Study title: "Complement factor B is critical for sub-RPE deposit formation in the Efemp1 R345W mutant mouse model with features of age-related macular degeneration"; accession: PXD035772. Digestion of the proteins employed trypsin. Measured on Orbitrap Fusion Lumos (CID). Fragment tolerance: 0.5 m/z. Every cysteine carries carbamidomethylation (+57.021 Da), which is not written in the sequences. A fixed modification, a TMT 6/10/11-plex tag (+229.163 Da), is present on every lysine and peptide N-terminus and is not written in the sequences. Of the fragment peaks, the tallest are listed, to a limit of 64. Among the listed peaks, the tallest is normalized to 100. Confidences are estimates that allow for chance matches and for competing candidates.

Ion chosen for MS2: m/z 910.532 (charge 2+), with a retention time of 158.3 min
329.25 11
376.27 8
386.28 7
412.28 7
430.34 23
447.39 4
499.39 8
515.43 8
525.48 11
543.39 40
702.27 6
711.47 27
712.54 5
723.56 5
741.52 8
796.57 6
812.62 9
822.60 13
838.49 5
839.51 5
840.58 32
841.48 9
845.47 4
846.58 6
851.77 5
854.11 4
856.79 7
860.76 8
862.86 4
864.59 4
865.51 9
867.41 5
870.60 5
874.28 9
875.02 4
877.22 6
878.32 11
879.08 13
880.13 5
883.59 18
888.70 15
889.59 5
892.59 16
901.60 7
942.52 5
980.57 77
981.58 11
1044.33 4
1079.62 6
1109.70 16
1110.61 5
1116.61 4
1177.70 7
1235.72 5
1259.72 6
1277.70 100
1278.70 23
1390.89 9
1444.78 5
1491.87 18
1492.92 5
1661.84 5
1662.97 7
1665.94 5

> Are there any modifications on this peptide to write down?
Modifications to report: none.

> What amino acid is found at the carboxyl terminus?
Residue: lysine (K).

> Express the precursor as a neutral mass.
1819.049 Da = 2 × (m/z − 1.00728).

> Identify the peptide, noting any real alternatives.
VTLPTVPGDYTAK
Confidence: very high

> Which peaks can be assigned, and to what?
b1 = 329.25, y1 = 376.27, b2-H2O = 412.28, b2 = 430.34, y2 = 447.39, a3 = 515.43, b3-H2O = 525.48, b3 = 543.39, y4 = 711.47, y4 isotope = 712.54, b5-H2O = 723.56, b5 = 741.52, a6 = 812.62, b6-H2O = 822.60, b6 = 840.58, b6 isotope = 841.48, y6-H2O = 865.51, y6 = 883.59, precursor-H2O++ = 901.60, y7 = 980.57, y7 isotope = 981.58, y8 = 1079.62, b9 = 1109.70, b9 isotope = 1110.61, y10-H2O = 1259.72, y10 = 1277.70, y10 isotope = 1278.70, y11 = 1390.89, b12 = 1444.78, y12 = 1491.87, y12 isotope = 1492.92

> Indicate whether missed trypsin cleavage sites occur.
No missed cleavages.

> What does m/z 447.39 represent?
Identity of m/z 447.39: y2 - the last 2 residues (AK), charge 1+.